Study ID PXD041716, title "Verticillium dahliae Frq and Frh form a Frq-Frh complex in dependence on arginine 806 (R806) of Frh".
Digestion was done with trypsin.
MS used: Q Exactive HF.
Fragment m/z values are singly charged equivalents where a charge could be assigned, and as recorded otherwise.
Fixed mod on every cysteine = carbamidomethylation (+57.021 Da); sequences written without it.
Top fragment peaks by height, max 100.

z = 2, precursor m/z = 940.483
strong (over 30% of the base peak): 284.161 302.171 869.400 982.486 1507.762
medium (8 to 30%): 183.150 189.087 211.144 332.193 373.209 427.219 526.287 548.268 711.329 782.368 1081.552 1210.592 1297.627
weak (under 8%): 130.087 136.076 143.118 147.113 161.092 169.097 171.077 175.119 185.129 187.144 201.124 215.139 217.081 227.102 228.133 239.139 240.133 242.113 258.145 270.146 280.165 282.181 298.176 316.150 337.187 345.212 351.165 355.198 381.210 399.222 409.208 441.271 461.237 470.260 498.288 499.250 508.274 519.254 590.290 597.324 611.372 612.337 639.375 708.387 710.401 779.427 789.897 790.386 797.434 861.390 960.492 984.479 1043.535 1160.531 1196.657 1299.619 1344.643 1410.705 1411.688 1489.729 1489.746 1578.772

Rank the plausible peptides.
  STLAPLSEVLSAYSEGQK: very strong

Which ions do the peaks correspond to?
m/z 130.087: y1-NH3
m/z 136.076: imm. Y
m/z 147.113: y1
m/z 161.092: a2
m/z 169.097: int. AP
m/z 171.077: b2-H2O
m/z 183.150: int. PL-CO
m/z 185.129: int. LA
m/z 187.144: int. TL-CO
m/z 189.087: b2
m/z 201.124: int. LS
m/z 211.144: int. PL
m/z 215.139: int. TL
m/z 217.081: int. SE
m/z 258.145: y2-NH3
m/z 280.165: int. PLS-H2O
m/z 282.181: int. LAP
m/z 284.161: b3-H2O
m/z 298.176: int. PLS
m/z 302.171: b3
m/z 316.150: int. SEV
m/z 332.193: y3
m/z 345.212: a4
m/z 355.198: b4-H2O
m/z 373.209: b4
m/z 427.219: int. PLSE
m/z 461.237: y4
m/z 470.260: b5
m/z 526.287: int. PLSEV
m/z 548.268: y5
m/z 639.375: int. PLSEVL
m/z 711.329: y6
m/z 782.368: y7
m/z 789.897: y15^2+
m/z 869.400: y8
m/z 982.486: y9
m/z 1081.552: y10
m/z 1210.592: y11
m/z 1297.627: y12
m/z 1410.705: y13
m/z 1489.746: y14-H2O
m/z 1507.762: y14

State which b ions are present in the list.
b2, b3, b4 and b5.